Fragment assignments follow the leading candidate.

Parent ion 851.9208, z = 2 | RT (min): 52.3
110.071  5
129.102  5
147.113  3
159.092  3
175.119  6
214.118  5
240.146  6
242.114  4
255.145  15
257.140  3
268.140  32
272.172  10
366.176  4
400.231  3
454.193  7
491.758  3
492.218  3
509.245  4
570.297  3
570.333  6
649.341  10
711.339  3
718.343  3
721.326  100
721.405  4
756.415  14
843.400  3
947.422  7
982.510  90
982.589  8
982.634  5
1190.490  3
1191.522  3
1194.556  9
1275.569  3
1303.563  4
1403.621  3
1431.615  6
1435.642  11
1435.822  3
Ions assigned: 175.119: y1, 272.172: y2, 400.231: y3, 570.333: y5, 756.415: y6, 982.510: y8, 491.758: y8++, 268.140: b2, 509.245: b5, 721.326: b7, 947.422: b9, 255.145: y2-NH3, 492.218: b5-NH3, 240.146: a2, 843.400: precursor-NH3++, 242.114: internal PGS, 454.193: internal PGSPD, 159.092: Imm-W
Ranked matches:
- [Gln->pyro-Glu]-QRPGSPDPEWGLQPR - 0.99
Modified residues: cyclisation to pyroglutamate on the N-terminus; Cleavages seen: 8 of 14; Protein: Transmembrane protein C16orf54 (C16orf54, Q6UWD8); Protein's organism: Homo sapiens

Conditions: The sample analysed here came from Homo sapiens. The sample: clinical group: histologically normal; time: adult; material: CD8+ T cells; extract: basic reversed-phase peptide fractionation; method: basic reversed-phase fractionation, LTQ Orbitrap Elite; fraction: 05. Protein digestion was performed with trypsin. Tandem mass spectra were obtained by HCD.